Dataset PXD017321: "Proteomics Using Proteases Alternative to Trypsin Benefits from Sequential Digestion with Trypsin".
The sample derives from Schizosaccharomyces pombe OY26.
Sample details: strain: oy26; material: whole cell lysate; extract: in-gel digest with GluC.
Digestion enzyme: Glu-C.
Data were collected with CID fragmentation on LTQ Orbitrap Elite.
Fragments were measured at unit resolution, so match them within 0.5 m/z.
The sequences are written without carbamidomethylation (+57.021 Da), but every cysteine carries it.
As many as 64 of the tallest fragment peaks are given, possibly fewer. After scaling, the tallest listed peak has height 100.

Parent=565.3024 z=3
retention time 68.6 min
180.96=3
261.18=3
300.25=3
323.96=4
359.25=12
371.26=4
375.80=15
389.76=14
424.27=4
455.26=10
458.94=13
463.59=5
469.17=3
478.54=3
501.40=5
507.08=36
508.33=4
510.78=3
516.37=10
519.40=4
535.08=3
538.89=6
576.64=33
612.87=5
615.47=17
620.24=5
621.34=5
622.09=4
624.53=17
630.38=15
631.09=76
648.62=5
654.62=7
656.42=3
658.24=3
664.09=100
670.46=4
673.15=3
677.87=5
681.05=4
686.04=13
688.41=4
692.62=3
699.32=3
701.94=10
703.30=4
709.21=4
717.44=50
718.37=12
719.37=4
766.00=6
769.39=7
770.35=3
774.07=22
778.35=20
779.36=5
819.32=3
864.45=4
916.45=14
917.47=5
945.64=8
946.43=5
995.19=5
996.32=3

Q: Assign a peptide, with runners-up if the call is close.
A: YCKRAVPMKIWIE [0.99]

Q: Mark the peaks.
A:
261.18 y(2)
323.96 b(2)
389.76 b(6)^2+
424.27 a(3)
458.94 y(7)^2+
508.33 y(8)^2+
516.37 b(12)^3+
615.47 b(10)-H2O^2+
624.53 b(10)^2+
670.46 y(5)-H2O
686.04 y(11)^2+
688.41 y(5)
717.44 b(11)^2+
766.00 y(12)^2+
774.07 b(12)^2+
778.35 b(6)
779.36 b(6) M+1
819.32 y(6)
916.45 y(7)
917.47 y(7) M+1

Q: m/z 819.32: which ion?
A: For m/z 819.32, the assignment is y(6): the last 6 residues (MKIWIE), charge 1+.

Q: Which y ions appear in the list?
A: y2, y5, y6, y7, y8, y11 and y12.